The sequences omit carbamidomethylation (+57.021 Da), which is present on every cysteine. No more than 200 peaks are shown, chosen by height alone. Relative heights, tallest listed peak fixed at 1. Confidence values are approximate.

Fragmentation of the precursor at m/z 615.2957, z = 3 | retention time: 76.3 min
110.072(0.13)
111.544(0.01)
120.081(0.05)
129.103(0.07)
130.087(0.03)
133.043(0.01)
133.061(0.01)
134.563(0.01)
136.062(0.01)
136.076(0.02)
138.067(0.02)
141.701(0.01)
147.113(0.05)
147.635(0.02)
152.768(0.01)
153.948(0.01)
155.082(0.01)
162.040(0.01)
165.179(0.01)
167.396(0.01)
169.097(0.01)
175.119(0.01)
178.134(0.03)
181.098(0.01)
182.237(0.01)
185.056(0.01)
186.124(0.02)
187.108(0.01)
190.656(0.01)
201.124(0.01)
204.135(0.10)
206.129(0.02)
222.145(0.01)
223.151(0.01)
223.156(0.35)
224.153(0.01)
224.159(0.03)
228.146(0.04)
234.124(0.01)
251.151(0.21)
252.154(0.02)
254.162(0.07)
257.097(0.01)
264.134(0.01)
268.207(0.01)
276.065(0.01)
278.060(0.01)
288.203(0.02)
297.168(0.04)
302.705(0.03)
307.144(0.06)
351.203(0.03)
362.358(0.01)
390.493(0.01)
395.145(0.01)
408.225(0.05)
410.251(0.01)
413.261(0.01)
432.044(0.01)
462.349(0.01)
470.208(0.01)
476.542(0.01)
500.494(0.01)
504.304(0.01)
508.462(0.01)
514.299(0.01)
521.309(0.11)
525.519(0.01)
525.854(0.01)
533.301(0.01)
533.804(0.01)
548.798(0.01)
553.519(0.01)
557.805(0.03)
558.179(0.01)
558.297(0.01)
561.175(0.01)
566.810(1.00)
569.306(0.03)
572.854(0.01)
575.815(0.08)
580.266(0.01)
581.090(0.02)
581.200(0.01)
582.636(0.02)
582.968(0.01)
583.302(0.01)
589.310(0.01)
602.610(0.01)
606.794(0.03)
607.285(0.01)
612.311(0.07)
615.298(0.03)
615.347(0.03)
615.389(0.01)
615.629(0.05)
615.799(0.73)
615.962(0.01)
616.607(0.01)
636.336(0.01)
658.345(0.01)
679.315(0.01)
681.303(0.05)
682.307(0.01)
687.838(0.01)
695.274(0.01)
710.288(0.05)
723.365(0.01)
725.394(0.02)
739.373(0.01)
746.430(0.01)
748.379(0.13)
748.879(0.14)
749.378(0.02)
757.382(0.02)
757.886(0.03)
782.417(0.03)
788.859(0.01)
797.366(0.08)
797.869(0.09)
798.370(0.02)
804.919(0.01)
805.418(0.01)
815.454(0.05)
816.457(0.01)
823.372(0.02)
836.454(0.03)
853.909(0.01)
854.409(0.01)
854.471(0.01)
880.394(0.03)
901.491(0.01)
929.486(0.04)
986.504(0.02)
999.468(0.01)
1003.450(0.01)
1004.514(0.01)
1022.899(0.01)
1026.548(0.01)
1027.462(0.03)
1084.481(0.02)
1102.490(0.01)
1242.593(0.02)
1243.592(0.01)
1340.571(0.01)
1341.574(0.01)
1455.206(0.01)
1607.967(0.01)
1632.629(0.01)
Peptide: HIPRPPQLGS[Phospho]PNYCK
ID confidence: good
Precursor mass error: +2.8 ppm
Share of listed intensity explained: 32%
Cleavages seen: 7 of 14
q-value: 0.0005
Protein: Voltage-gated potassium channel KCNC1 (KCNC1, P48547)
Location: 459-473
Observed mass: 1842.865 Da
What each peak is: 223.16 = a2 | 251.15 = b2 | 748.88 = y13-H3PO4^2+ M+1 | 110.07 = imm. H | 748.38 = y13-H3PO4^2+ | 797.87 = y13^2+ M+1 | 797.37 = y13^2+ | 129.10 = y1-H2O | 307.14 = y2 | 147.11 = y1 | 681.30 = y5 | 615.63 = prec^3+ M+1 | 615.30 = prec^3+ | 130.09 = y1-NH3 | 224.16 = a2 M+1 | 136.08 = imm. Y | 582.64 = prec-H3PO4^3+ | 252.15 = b2 M+1 | 749.38 = y13-H3PO4^2+ M+2 | 798.37 = y13^2+ M+2 | 533.30 = b10-H3PO4^2+ | 805.42 = y14-H3PO4^2+ M+1 | 470.21 = y3 | 853.91 = y14^2+ | 133.04 = imm. C(cam) | 804.92 = y14-H3PO4^2+ | 533.80 = b10-H3PO4^2+ M+1 | 583.30 = prec-H3PO4^3+ M+2 | 687.84 = b12^2+ | 788.86 = y13-NH3^2+ | 1340.57 = y11 | 682.31 = y5 M+1 | 854.41 = y14^2+ M+1 | 1341.57 = y11 M+1 | 504.30 = b4 | 615.96 = prec^3+ M+2 | 582.97 = prec-H3PO4^3+ M+1

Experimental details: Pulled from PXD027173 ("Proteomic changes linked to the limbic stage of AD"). The sample analysed here came from Homo sapiens. Experimental condition: material: brain tissue, hippocampal formation; clinical group: Alzheimer's disease (Braak stage III-IV); extract: Fe(III)-IMAC phosphopeptide enrichment. Enzymatic digestion was performed using trypsin. Recorded with HCD fragmentation (instrument: Q Exactive HF).